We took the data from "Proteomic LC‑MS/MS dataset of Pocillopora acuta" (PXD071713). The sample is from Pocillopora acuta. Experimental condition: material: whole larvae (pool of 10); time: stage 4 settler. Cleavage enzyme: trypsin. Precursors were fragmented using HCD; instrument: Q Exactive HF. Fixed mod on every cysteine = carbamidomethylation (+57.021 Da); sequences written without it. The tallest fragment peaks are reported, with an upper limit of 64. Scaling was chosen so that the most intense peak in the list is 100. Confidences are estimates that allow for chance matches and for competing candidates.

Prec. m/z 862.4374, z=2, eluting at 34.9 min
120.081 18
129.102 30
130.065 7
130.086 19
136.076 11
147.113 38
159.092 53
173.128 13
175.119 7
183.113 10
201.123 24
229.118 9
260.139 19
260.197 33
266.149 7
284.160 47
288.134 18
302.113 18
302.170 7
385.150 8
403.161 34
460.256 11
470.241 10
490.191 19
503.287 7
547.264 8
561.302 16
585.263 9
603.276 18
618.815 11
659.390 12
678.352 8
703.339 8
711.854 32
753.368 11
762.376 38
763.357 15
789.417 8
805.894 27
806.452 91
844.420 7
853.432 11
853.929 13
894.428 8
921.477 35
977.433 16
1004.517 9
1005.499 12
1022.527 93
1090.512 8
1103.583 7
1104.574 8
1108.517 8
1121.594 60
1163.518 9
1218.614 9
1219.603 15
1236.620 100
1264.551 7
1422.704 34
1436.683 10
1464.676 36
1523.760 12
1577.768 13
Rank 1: LSTWDVTDFRNEIK
Probability: 0.99
Mods: none | Elemental formula: C77H118N20O25 | Theoretical neutral mass: 1722.8577 Da | Precursor mass error: +1.5 ppm | Matched intensity: 89% | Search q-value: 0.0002 | Measured neutral mass: 1722.860 Da
Assigned peaks: Imm-F 120.081 | y1-18 129.102 | y1-17 130.086 | y1 147.113 | Imm-W 159.092 | a2 173.128 | b2-18 183.113 | b2 201.123 | internal TW-28 260.139 | y2 260.197 | b3-18 284.160 | internal TW 288.134 | internal WD 302.113 | b3 302.170 | internal TWD-18 385.150 | internal TWD 403.161 | b4-18 470.241 | internal STWD 490.191 | y4 503.287 | internal FRNE 547.264 | y9^2 561.302 | b5-18 585.263 | b5 603.276 | y10^2 618.815 | y5 659.390 | y11-17^2 703.339 | y11^2 711.854 | y12-18^2 753.368 | y12^2 762.376 | y13^2 805.894 | y6 806.452 | p-18^2 853.432 | p-17^2 853.929 | y7 921.477 | y8-18 1004.517 | y8-17 1005.499 | y8 1022.527 | y9-18 1103.583 | y9-17 1104.574 | y9 1121.594 | y10-18 1218.614 | y10-17 1219.603 | y10 1236.620 | y11 1422.704 | a12 1436.683 | b12 1464.676 | y12 1523.760 | b13 1577.768